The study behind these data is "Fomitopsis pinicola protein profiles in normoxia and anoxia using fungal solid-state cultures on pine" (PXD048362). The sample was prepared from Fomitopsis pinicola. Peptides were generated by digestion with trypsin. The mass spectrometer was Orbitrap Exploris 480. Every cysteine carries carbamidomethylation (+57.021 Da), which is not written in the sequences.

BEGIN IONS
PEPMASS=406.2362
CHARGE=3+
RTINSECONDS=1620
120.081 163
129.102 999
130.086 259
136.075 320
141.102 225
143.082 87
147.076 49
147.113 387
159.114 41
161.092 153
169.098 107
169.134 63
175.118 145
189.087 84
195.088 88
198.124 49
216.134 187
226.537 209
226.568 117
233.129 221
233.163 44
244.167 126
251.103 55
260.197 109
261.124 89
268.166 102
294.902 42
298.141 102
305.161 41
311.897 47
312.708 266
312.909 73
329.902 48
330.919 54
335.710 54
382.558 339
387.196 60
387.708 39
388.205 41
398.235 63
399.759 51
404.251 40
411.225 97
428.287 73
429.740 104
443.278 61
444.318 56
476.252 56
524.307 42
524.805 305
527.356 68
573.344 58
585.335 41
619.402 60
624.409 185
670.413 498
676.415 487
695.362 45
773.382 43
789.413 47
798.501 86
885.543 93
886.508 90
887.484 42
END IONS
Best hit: APYSKPEAILK
Estimated confidence: confident, 99%
Molecular formula: C57H93N13O16; Monoisotopic mass: 1215.6863 Da; Precursor error: +0.4 ppm; Matched intensity: 51%; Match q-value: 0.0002; Source protein: Eukaryotic translation initiation factor 3 subunit A (TIF32, S8FHL2); Location: 2-12; Measured neutral mass: 1215.687 Da
Fragment matches:
* 129.102 = y_1-H2O
* 130.086 = y_1-NH3
* 136.075 = Imm-Y
* 141.102 = a_2
* 147.113 = y_1
* 169.098 = b_2
* 260.197 = y_2
* 298.141 = internal PEA
* 335.710 = y_6++
* 382.558 = y_10+++
* 387.196 = b_7++
* 399.759 = y_7++
* 411.225 = internal PEAI
* 443.278 = y_8++
* 444.318 = y_4
* 476.252 = internal PYSK
* 524.307 = internal PEAIL
* 524.805 = y_9++
* 670.413 = y_6
* 773.382 = b_7
* 798.501 = y_7
* 885.543 = y_8